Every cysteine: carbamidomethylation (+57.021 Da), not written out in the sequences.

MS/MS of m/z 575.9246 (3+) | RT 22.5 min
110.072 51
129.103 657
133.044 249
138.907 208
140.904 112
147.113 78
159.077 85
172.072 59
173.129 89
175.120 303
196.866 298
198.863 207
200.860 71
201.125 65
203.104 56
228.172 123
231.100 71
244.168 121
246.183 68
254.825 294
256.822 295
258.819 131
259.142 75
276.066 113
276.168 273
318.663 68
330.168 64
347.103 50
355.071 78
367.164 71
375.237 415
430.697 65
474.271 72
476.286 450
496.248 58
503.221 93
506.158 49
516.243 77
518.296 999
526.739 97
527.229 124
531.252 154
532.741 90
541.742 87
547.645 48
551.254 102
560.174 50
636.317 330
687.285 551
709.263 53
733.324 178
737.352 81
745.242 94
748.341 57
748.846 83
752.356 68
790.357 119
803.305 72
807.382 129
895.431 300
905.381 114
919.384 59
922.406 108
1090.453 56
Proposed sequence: VKTECDADGNCTVTR (prob. 98%)
Chemical formula: C66H112N22O28S2; Calculated mass: 1724.7458 Da; Share of listed intensity explained: 32%; Bond coverage: 9 of 14; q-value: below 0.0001; Protein match: Mitochondrial peculiar membrane protein 1 (CAALFM_CR03120WA, A0A1D8PSE0); Location: 283-297; Neutral mass: 1724.752 Da; Residues whose order the peaks leave open: V1-K2, T3-D6, G9-N10
Peaks accounted for: 175.12 [y1] | 276.17 [y2] | 375.24 [y3] | 476.29 [y4] | 636.32 [y5] | 318.66 [y5++] | 807.38 [y7] | 922.41 [y8] | 228.17 [b2] | 733.32 [b6] | 367.16 [b6++] | 919.38 [b8] | 1090.45 [b10] | 259.14 [y2-NH3] | 790.36 [y7-NH3] | 905.38 [y8-NH3] | 347.10 [internal CDA] | 506.16 [internal TECD] | 133.04 [imm. C(cam)]

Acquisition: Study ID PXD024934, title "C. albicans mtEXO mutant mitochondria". The sample was sourced from Candida albicans. Sample conditions: material: isolated mitochondria; extract: FASP trypsin digest. Digestion: trypsin. These are HCD spectra acquired on LTQ Orbitrap Elite.